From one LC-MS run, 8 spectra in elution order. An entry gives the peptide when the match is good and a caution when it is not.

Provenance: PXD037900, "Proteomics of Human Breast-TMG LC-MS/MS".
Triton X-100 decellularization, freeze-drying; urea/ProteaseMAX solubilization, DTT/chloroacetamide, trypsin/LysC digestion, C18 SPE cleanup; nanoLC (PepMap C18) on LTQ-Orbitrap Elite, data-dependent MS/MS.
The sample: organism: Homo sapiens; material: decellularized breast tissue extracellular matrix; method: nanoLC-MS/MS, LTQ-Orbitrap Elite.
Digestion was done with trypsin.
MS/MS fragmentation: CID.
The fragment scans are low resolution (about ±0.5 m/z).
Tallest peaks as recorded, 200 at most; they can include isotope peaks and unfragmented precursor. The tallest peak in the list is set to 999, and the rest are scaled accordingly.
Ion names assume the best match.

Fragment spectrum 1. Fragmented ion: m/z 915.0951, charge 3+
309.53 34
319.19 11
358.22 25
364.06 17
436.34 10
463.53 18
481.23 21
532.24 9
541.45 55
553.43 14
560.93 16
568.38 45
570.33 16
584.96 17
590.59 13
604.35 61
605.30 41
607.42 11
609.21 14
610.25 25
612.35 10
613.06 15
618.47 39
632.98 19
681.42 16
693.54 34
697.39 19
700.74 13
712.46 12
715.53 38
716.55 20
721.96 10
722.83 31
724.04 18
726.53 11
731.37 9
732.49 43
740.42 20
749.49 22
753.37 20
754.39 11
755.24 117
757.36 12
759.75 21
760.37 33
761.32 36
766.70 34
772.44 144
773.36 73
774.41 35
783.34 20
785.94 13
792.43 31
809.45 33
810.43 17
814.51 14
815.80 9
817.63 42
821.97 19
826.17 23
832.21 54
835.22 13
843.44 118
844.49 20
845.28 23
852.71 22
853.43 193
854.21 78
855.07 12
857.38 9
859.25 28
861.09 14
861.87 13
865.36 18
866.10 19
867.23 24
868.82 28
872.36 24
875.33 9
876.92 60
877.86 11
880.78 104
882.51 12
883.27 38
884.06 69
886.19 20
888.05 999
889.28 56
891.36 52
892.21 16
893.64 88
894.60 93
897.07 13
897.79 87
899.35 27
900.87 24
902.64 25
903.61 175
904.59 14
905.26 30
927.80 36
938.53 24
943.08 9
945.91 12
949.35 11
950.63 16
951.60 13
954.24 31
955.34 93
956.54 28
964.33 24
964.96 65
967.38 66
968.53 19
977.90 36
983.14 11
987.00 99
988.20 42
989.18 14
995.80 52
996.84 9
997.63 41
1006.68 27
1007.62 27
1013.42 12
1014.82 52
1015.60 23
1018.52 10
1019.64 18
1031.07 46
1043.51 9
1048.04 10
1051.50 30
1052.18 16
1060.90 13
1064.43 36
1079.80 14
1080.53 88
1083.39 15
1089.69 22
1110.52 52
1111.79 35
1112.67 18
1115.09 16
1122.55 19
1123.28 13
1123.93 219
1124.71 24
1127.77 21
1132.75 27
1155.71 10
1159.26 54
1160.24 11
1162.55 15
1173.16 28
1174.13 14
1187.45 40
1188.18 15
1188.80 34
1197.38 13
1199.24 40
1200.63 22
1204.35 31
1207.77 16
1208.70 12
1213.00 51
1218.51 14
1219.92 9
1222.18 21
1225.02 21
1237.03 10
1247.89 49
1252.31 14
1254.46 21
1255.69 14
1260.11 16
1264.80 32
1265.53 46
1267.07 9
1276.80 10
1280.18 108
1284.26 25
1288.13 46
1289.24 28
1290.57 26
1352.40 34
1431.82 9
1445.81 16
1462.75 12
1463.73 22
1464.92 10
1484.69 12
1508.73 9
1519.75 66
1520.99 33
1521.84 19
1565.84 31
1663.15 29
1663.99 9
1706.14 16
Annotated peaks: {"772.44": "y8", "843.44": "y9 +A", "1110.52": "y12 +PGL", "880.78": "y19²⁺", "1051.50": "y22²⁺ +ERG", "1123.93": "y24²⁺ +SG", "853.43": "y28³⁺", "894.60": "b20²⁺", "755.24": "y8-NH3", "481.23": "b6-NH3", "773.36": "y8 iso1", "844.49": "y9 iso1"}
Plausible peptides:
1. QGPSGASGERGPP(ox)GPMGPPGLAGPP(ox)GESGR [uncertain]
2. QGPSGASGERGPPGPMGPP(ox)GLAGPP(ox)GESGR [outside chance]
3. QGPSGASGERGPPGPM(ox)GPPGLAGPP(ox)GESGR [outside chance]
These differ only in where the modification sits.

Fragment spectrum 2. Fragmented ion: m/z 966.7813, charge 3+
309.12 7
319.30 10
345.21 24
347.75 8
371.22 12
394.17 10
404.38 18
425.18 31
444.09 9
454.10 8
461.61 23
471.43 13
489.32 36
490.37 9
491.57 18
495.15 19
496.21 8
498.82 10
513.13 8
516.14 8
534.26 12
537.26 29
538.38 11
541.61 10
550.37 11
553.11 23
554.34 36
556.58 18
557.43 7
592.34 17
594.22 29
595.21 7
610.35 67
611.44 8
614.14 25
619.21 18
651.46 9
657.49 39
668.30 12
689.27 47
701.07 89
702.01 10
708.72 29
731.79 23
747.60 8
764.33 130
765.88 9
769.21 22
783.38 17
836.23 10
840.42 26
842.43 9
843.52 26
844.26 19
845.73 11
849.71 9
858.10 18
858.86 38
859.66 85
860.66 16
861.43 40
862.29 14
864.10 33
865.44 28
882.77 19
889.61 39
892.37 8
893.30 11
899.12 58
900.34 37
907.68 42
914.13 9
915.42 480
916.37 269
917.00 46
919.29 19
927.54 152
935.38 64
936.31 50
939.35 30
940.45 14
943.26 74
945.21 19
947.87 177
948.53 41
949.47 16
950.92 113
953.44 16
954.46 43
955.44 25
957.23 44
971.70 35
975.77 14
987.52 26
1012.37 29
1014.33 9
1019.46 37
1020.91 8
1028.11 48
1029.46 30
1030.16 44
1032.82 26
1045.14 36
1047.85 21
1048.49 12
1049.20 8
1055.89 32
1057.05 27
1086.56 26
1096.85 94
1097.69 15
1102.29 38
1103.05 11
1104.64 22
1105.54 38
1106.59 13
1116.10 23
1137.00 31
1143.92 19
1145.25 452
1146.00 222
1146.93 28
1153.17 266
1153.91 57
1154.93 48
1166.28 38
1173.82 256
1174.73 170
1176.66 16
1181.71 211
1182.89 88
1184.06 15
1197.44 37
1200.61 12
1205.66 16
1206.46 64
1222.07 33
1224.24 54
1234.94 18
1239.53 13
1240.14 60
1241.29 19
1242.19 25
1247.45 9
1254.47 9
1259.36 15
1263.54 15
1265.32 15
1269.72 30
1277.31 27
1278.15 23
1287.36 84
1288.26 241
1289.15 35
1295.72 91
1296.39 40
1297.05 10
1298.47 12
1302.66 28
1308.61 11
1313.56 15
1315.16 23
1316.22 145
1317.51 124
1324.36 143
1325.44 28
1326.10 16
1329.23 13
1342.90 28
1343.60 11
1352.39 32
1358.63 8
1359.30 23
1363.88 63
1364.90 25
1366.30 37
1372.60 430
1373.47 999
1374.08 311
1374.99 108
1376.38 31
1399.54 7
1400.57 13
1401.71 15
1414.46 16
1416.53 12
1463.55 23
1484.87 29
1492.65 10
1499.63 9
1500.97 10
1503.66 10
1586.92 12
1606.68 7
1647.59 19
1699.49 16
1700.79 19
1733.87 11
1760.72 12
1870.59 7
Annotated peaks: {"489.32": "y5", "701.07": "y15²⁺", "899.12": "y19²⁺", "927.54": "y20²⁺ +G", "1145.25": "y25²⁺", "1173.82": "y26²⁺ +G", "1287.36": "y28²⁺ +PM", "1316.22": "y29²⁺ +G", "1372.60": "y30²⁺ +P(ox)", "915.42": "y30³⁺", "947.87": "y31³⁺ +P", "553.11": "b6", "610.35": "b7 +G", "861.43": "b10 +PPG", "1105.54": "b25²⁺", "1181.71": "b14-H2O", "1096.85": "y24²⁺ or b25-H2O²⁺", "490.37": "y5 iso1", "611.44": "b7 iso1", "862.29": "b10 iso1", "1182.89": "b14-H2O iso1"}
Plausible peptides:
1. GPP(ox)GPMGPPGLAGPP(ox)GESGREGAPGAEGSP(ox)GR [outside chance]
2. GPP(ox)GPMGPPGLAGPPGESGREGAP(ox)GAEGSP(ox)GR [outside chance]
3. GPPGPMGPP(ox)GLAGPP(ox)GESGREGAPGAEGSP(ox)GR [outside chance]
4. GPPGPMGPP(ox)GLAGPPGESGREGAP(ox)GAEGSP(ox)GR [outside chance]
These differ only in where the modification sits.

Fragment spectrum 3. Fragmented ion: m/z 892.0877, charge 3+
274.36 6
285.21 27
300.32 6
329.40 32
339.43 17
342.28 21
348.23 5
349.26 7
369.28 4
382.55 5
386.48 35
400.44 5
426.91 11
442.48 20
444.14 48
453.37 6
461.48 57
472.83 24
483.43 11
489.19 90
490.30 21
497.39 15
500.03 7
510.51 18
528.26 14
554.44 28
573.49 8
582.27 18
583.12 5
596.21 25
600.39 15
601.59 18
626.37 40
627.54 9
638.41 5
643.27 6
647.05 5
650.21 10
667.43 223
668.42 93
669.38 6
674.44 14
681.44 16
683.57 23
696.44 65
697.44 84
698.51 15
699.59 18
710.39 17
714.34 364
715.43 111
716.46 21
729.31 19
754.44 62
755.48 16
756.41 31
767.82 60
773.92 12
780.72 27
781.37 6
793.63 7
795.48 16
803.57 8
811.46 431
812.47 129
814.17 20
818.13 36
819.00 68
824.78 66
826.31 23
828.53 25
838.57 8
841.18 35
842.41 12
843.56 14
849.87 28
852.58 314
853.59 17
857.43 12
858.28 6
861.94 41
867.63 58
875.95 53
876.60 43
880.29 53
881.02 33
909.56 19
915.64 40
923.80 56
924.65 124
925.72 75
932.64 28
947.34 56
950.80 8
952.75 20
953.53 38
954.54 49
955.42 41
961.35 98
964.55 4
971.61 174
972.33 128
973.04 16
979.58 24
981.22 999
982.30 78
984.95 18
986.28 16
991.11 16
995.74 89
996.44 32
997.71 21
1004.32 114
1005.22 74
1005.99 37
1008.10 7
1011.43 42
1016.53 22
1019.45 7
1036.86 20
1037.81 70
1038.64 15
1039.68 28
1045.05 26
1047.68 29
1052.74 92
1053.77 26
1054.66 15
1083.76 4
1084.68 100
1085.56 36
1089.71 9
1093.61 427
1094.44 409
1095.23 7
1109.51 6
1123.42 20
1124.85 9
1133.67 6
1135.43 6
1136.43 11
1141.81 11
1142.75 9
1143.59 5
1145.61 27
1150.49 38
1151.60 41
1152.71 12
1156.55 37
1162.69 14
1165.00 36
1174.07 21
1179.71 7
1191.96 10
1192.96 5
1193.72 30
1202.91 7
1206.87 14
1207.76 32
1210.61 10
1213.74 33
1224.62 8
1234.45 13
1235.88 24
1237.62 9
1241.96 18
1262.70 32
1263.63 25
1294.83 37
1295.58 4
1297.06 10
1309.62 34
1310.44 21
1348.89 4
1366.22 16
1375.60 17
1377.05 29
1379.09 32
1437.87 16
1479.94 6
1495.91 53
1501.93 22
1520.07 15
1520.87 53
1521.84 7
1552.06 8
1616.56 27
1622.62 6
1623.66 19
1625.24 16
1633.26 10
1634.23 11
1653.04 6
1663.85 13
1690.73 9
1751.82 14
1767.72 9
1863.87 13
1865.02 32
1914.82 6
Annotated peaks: {"329.40": "y3 +GPR", "554.44": "y6 +GPA", "667.43": "y7 +P(ox)", "754.44": "y8 +S", "811.46": "y9 +G", "924.65": "y10 +I", "995.74": "y11 +A", "1052.74": "y12 +G", "683.57": "y15²⁺ +GQQ", "767.82": "y17²⁺ +PA", "852.58": "y19²⁺ +P(ox)G", "981.22": "y22²⁺ +P(ox)GS", "1045.05": "y24²⁺ +GA", "1093.61": "y25²⁺ +P", "1235.88": "y28²⁺ +P(ox)GN", "489.19": "b5", "714.34": "b8 +PGA", "971.61": "b11 +P(ox)GS", "1084.68": "b12 +P(ox)", "1309.62": "b15 +GPA", "932.64": "b21²⁺", "961.35": "b22²⁺ +G", "1004.32": "b23²⁺ +S", "972.33": "y22-H2O²⁺", "626.37": "b7-NH3", "696.44": "b8-H2O", "697.44": "b8-NH3", "953.53": "b11-H2O", "954.54": "b11-NH3", "490.30": "b5 iso1", "627.54": "b7-NH3 iso1", "668.42": "y7 iso1", "698.51": "b8-NH3 iso1", "715.43": "b8 iso1", "755.48": "y8 iso1", "812.47": "y9 iso1", "925.72": "y10 iso1", "1053.77": "y12 iso1", "1085.56": "b12 iso1", "1310.44": "b15 iso1"}
Plausible peptides:
1. GFP(ox)GNPGAP(ox)GSP(ox)GPAGQQGAIGSP(ox)GPAGPR [favoured]

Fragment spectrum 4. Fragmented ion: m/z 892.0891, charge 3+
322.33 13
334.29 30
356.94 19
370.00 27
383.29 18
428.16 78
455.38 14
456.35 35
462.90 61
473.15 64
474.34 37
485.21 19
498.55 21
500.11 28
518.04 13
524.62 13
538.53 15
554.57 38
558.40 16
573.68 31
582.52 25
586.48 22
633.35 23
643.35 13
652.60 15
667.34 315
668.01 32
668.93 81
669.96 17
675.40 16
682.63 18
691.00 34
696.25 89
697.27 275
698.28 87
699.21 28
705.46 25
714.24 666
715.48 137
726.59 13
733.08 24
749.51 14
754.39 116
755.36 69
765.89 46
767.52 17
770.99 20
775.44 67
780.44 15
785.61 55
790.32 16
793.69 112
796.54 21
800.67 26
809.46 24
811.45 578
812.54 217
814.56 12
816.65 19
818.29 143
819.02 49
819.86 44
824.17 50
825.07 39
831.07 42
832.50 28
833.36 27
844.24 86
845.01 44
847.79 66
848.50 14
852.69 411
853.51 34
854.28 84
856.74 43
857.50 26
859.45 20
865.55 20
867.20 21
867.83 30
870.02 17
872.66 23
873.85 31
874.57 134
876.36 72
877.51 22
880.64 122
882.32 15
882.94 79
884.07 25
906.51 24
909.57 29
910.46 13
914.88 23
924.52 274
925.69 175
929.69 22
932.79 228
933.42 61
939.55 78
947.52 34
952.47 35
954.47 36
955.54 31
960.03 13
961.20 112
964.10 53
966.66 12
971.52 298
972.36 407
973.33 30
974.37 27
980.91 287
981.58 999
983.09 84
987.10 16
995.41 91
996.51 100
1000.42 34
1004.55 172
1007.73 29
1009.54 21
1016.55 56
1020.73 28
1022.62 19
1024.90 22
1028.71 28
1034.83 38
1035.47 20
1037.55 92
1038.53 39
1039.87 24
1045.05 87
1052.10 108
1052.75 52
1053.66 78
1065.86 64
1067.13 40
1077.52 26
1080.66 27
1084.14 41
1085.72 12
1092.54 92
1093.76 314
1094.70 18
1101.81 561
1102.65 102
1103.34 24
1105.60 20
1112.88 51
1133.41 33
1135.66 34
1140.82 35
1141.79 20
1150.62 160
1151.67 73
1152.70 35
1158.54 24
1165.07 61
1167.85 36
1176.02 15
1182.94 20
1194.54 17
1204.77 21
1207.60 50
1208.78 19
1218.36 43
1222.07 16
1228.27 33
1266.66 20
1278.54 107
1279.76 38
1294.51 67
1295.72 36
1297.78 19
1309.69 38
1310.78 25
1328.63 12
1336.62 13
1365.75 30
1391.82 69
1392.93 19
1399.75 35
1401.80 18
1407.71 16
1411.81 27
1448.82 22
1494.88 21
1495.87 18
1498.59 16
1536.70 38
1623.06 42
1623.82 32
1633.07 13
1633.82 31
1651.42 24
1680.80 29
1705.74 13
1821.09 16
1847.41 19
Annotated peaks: {"667.34": "y7", "754.39": "y8 +S", "811.45": "y9 +G", "924.52": "y10 +I", "1365.75": "y15", "852.69": "y19²⁺", "980.91": "y22²⁺ +P(ox)GS", "1016.55": "y23²⁺ +A", "1045.05": "y24²⁺ +G", "1101.81": "y25²⁺ +P(ox)", "1158.54": "y26²⁺ +N", "473.15": "b5", "714.24": "b8 +P(ox)GA", "971.52": "b11 +P(ox)GS", "932.79": "b21²⁺", "961.20": "b22²⁺ +G", "1004.55": "b23²⁺ +S", "906.51": "y10-H2O", "1092.54": "y25-H2O²⁺", "696.25": "b8-H2O", "697.27": "b8-NH3", "1052.10": "b24-H2O²⁺", "995.41": "y11 or b23-H2O²⁺", "698.28": "b8-NH3 iso1", "755.36": "y8 iso1", "812.54": "y9 iso1", "925.69": "y10 iso1"}
Plausible peptides:
1. GFPGNP(ox)GAP(ox)GSP(ox)GPAGQQGAIGSP(ox)GPAGPR [outside chance]
2. GFPGNP(ox)GAP(ox)GSPGP(ox)AGQQGAIGSP(ox)GPAGPR [outside chance]
These differ only in where the modification sits.

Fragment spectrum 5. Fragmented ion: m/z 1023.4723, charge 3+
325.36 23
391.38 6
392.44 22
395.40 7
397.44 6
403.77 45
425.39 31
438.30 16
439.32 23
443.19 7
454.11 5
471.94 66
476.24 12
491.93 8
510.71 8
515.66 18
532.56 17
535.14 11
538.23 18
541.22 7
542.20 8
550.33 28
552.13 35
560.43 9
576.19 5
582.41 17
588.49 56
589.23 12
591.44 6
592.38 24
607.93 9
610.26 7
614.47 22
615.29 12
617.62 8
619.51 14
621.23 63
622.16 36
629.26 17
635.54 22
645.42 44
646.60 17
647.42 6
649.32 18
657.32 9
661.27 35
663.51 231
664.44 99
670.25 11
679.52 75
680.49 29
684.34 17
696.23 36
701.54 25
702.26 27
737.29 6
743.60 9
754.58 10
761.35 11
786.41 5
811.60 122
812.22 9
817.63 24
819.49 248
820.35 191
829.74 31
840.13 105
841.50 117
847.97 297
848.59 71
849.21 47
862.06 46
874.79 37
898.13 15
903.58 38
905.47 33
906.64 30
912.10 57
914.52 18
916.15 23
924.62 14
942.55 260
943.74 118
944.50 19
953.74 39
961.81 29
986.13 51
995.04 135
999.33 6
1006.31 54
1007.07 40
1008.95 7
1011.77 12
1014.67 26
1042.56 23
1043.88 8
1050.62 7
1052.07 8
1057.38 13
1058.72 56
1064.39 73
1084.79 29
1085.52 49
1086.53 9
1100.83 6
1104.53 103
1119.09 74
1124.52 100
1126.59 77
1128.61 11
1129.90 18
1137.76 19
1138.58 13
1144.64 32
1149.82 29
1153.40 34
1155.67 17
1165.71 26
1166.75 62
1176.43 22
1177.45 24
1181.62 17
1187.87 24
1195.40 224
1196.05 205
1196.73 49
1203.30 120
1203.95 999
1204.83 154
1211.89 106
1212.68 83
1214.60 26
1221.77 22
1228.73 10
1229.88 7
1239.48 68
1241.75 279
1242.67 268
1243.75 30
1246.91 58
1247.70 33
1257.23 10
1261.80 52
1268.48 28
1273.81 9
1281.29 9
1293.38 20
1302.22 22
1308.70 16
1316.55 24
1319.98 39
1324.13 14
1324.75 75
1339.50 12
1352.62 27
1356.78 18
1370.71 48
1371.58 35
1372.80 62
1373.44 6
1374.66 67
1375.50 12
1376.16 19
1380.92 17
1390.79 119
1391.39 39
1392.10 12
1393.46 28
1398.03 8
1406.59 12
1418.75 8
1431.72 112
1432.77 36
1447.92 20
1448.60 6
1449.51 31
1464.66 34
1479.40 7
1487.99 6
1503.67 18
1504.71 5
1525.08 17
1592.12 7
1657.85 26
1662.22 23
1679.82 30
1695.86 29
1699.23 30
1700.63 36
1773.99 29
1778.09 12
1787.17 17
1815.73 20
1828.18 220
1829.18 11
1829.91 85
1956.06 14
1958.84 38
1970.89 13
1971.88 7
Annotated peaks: nothing assigned
Plausible peptides: unassigned

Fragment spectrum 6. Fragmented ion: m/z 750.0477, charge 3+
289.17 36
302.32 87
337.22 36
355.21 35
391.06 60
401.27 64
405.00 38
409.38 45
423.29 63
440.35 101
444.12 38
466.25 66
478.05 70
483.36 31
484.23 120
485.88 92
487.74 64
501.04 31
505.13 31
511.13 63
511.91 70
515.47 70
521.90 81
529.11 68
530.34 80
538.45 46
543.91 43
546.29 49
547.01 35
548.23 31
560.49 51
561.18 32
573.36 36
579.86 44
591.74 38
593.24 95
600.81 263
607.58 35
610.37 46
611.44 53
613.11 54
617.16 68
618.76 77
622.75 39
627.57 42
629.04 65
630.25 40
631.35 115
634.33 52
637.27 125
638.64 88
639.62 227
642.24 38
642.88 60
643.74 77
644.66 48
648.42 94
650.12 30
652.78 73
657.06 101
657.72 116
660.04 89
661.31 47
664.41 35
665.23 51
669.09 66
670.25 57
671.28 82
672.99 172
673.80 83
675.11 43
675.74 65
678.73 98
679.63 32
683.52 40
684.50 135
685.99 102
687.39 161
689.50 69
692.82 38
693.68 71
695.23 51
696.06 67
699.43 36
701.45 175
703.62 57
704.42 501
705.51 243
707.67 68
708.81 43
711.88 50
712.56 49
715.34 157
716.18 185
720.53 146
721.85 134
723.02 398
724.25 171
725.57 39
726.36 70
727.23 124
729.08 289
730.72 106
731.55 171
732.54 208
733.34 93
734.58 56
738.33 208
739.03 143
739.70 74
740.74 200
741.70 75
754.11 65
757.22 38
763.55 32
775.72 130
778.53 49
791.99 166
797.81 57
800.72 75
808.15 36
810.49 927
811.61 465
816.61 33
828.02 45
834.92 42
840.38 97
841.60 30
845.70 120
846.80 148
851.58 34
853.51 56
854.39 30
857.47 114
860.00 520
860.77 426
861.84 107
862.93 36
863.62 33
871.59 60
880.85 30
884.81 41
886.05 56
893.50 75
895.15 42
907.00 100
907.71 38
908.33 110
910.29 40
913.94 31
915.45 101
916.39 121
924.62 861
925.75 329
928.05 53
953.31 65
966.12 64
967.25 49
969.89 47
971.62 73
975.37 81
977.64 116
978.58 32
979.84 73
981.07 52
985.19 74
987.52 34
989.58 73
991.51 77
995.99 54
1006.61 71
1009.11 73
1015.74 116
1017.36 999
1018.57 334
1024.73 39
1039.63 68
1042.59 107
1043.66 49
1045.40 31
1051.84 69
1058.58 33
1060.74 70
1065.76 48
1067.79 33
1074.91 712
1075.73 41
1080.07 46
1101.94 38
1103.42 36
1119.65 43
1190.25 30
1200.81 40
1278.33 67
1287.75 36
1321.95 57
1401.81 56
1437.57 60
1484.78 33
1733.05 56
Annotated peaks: {"731.55": "y7", "975.37": "y9 +ED", "704.42": "y12²⁺ +M(ox)RE", "810.49": "y14²⁺ +LV", "860.00": "y15²⁺ +V", "924.62": "y16²⁺ +E", "1017.36": "y18²⁺ +GQ", "678.73": "y18³⁺", "1074.91": "y19²⁺ +D", "840.38": "b8", "987.52": "b9 +M(ox)", "637.27": "b11²⁺ +RE", "1401.81": "b12 +E", "701.45": "b12²⁺", "916.39": "b16²⁺", "1015.74": "b18²⁺ +VV"}
Plausible peptides:
1. VDGQEVLVM(ox)REEDIMAVVAK at M+1 [probable]

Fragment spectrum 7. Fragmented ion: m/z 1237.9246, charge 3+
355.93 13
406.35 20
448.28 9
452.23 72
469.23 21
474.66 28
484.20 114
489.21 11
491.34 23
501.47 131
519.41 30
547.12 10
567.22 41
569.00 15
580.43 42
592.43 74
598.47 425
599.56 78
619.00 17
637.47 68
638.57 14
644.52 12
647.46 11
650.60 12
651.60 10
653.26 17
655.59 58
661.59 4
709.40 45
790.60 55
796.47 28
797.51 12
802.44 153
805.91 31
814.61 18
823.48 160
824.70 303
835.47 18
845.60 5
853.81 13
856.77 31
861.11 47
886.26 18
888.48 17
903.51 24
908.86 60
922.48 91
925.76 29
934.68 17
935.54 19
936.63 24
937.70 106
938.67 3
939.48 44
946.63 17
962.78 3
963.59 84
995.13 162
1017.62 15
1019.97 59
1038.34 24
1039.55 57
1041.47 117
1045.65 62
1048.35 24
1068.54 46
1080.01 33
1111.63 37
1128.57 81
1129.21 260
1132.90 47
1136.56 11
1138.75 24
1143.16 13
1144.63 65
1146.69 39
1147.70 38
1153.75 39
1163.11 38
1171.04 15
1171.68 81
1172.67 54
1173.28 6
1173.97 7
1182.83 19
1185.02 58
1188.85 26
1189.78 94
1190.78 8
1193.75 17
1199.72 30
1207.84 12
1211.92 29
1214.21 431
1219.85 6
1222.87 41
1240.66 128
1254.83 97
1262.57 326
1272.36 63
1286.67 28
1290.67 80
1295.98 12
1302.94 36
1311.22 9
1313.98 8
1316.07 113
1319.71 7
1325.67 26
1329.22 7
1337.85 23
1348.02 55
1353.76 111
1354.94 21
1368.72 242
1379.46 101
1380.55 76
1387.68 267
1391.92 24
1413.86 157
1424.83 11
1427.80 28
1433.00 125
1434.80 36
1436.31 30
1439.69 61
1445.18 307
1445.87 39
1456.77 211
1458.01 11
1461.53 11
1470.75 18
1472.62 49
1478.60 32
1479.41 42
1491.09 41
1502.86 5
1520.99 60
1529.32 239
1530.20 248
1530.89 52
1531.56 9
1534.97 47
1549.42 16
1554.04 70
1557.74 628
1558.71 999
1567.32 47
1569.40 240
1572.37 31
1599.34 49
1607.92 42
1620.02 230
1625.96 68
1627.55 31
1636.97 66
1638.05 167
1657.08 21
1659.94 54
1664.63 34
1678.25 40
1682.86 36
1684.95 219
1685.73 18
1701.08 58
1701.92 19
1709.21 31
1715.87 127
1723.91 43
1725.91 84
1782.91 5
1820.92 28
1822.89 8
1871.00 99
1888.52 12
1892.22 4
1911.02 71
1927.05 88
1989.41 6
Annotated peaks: {"501.47": "y4", "823.48": "y7 +PQP", "936.63": "y8 +L", "1433.00": "y12", "1636.97": "y14 +GF", "995.13": "y18²⁺", "1128.57": "y21²⁺ +PP(ox)G", "1262.57": "y24²⁺ +PP(ox)G", "1290.67": "y25²⁺ +G", "1387.68": "y27²⁺ +PP", "1529.32": "y30²⁺ +P(ox)P(ox)G", "655.59": "b8", "1189.78": "b14", "1286.67": "b15 +P", "1456.77": "b17 +P(ox)G", "1554.04": "b18 +P", "1723.91": "b20 +P(ox)G", "1820.92": "b21 +P", "1445.18": "b31²⁺", "1153.75": "y10-NH3", "1620.02": "y14-NH3", "637.47": "b8-H2O", "1171.68": "b14-H2O", "598.47": "y5 or b7", "1557.74": "b33²⁺ or y31²⁺", "638.57": "b8-H2O iso1", "1172.67": "b14-H2O iso1", "1190.78": "b14 iso1"}
Plausible peptides:
1. TGDAGPVGP(ox)P(ox)GPPGPP(ox)GPP(ox)GPPSAGFDFSFLPQPPQEK [outside chance]
2. TGDAGPVGPP(ox)GPP(ox)GP(ox)PGPP(ox)GPPSAGFDFSFLPQPPQEK [outside chance]
These differ only in where the modification sits.

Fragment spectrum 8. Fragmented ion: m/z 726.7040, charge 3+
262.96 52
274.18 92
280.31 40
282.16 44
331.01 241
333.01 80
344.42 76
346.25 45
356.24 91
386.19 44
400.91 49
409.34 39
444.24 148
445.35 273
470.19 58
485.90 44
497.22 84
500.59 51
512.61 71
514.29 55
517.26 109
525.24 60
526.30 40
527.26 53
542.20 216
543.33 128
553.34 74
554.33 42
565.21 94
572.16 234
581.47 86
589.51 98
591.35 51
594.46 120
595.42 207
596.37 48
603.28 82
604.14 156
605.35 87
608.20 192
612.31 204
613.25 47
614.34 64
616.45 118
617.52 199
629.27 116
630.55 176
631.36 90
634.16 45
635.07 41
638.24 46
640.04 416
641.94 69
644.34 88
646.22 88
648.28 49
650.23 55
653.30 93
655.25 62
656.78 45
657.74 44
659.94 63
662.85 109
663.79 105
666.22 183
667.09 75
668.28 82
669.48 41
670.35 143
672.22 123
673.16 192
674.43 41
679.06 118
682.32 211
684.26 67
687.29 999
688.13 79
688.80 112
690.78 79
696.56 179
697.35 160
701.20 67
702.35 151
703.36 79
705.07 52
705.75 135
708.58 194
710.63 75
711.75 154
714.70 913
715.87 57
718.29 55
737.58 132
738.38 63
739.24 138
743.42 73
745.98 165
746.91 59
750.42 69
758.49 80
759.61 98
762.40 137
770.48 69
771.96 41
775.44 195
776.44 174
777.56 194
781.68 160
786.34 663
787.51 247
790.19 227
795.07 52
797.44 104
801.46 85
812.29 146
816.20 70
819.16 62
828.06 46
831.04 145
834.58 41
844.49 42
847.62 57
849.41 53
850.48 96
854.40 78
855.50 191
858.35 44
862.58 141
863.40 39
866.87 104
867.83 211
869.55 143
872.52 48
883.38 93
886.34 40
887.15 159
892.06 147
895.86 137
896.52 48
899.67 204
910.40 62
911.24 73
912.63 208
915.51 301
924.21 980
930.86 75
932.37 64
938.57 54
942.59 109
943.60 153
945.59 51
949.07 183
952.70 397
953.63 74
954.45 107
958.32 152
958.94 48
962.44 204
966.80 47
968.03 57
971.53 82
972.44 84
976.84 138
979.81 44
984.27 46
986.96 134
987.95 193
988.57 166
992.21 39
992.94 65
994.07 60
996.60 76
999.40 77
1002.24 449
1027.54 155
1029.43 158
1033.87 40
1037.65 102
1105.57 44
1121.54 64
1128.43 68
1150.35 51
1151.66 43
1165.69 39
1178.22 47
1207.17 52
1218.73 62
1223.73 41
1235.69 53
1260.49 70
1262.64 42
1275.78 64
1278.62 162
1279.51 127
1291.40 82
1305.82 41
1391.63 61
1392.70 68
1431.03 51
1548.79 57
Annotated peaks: {"274.18": "y2 +VR", "331.01": "y3 +G", "444.24": "y4 +L", "572.16": "y5 +Q", "687.29": "y6 +D", "786.34": "y7 +V", "1027.54": "y10 +GAL", "608.20": "y12²⁺ +ST", "1548.79": "y15 +FAD", "356.24": "b3 +LNQ", "542.20": "b4 +W", "629.27": "b5 +S", "962.44": "b8 +FAD", "1150.35": "b10 +ST", "604.14": "b11²⁺ +G", "1278.62": "b12 +A", "640.04": "b12²⁺", "1391.63": "b13 +L", "696.56": "b13²⁺", "745.98": "b14²⁺ +V", "924.21": "b17²⁺ +DQL", "952.70": "b18²⁺ +G", "1002.24": "b19²⁺ +V", "688.13": "y6 iso1", "787.51": "y7 iso1", "1279.51": "b12 iso1"}
Plausible peptides:
1. LNQWSFADSTGALVDQLGVR at M+1 [secure]